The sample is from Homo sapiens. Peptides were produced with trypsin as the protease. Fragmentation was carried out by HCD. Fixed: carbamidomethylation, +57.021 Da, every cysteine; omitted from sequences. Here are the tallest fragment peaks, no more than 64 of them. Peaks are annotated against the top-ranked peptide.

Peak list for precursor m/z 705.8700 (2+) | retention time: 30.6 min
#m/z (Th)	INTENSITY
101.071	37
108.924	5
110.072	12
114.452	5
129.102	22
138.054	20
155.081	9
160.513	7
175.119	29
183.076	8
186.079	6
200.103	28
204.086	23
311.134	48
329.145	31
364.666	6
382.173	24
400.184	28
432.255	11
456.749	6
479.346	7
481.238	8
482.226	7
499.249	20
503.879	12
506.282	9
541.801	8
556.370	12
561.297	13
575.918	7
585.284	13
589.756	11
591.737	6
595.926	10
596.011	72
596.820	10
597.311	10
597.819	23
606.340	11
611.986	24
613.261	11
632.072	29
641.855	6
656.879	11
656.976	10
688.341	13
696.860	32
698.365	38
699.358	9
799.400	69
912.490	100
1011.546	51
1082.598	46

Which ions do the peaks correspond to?
immonium Q 101.071 | immonium H 110.072 | y1 175.119 | b2-H2O 183.076 | internal AQ 200.103 | b3-H2O 311.134 | b3 329.145 | b4-H2O 382.173 | b4 400.184 | y3 432.255 | y7++ 456.749 | b5-H2O 481.238 | b5-NH3 482.226 | b5 499.249 | y8++ 506.282 | y9++ 541.801 | y4 561.297 | y10-H2O++ 596.820 | y10-NH3++ 597.311 | p-H2O++ 696.860 | y5 698.365 | y6 799.400 | y7 912.490 | y8 1011.546 | y9 1082.598

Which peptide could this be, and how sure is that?
  EAQAVLTHEKER | 99%

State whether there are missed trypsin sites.
Missed after K10; count 1.

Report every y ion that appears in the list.
y1, y3, y4, y5, y6, y7, y8 and y9.

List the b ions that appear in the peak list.
b3, b4 and b5.